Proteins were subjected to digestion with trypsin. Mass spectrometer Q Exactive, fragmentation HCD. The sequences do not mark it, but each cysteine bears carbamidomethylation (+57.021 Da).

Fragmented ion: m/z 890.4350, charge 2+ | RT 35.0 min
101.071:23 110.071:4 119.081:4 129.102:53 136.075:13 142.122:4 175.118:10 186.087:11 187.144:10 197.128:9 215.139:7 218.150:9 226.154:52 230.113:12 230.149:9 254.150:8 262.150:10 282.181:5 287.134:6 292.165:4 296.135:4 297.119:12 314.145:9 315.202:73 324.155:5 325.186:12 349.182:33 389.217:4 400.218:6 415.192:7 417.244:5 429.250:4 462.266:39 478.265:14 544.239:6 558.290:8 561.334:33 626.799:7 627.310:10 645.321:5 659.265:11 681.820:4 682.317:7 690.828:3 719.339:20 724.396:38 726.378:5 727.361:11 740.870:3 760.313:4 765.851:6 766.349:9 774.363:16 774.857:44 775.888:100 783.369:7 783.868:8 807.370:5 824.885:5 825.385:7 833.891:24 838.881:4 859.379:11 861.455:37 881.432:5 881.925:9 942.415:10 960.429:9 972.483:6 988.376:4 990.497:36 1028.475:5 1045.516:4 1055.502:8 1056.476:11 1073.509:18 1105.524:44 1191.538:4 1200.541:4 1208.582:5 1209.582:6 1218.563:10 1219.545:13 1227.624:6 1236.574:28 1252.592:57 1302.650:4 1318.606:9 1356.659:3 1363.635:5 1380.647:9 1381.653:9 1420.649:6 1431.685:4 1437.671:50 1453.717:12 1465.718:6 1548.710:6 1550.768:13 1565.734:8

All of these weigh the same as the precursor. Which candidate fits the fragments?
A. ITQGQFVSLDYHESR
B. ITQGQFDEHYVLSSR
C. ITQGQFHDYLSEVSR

B
Compare the matched b and y ions: 15 for A, 24 for B and 14 for C.

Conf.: very strong
Peak assignments: 101.07 [immonium Q]; 110.07 [immonium H]; 136.08 [immonium Y]; 175.12 [y1]; 186.09 [int. QG]; 187.14 [a2]; 197.13 [b2-H2O]; 215.14 [b2]; 230.11 [int. TQ]; 262.15 [y2]; 287.13 [int. TQG]; 314.15 [int. QGQ]; 315.20 [a3]; 325.19 [b3-H2O]; 349.18 [y3]; 400.22 [b4]; 415.19 [int. TQGQ]; 462.27 [y4]; 561.33 [y5]; 626.80 [y10²⁺]; 681.82 [y11-H2O²⁺]; 682.32 [y11-NH3²⁺]; 690.83 [y11²⁺]; 719.34 [y12²⁺]; 724.40 [y6]; 774.36 [y13-H2O²⁺]; 774.86 [y13-NH3²⁺]; 783.37 [y13²⁺]; 783.87 [y13²⁺ isotope]; 824.89 [y14-H2O²⁺]; 825.39 [y14-NH3²⁺]; 833.89 [y14²⁺]; 861.46 [y7]; 881.43 [precursor-H2O²⁺]; 881.93 [precursor-NH3²⁺]; 972.48 [y8-H2O]; 990.50 [y8]; 1028.48 [a9]; 1056.48 [b9]; 1105.52 [y9]; 1191.54 [a10]; 1219.55 [b10]; 1252.59 [y10]; 1318.61 [b11]; 1363.64 [y11-NH3]; 1380.65 [y11]; 1381.65 [y11 isotope]; 1420.65 [y12-NH3]; 1431.69 [b12]; 1437.67 [y12]; 1548.71 [y13-NH3]; 1565.73 [y13]
Further peaks fit a co-eluting peptide: TKPPEGYDTVTLYPKA/2 at m/z 890.46, with 218.15 [y2]; 230.15 [b2]; 478.27 [y4]; 1227.62 [y11]; 1302.65 [b12]; 1356.66 [y12]; 1453.72 [y13]; 1465.72 [b13]; 1550.77 [y14]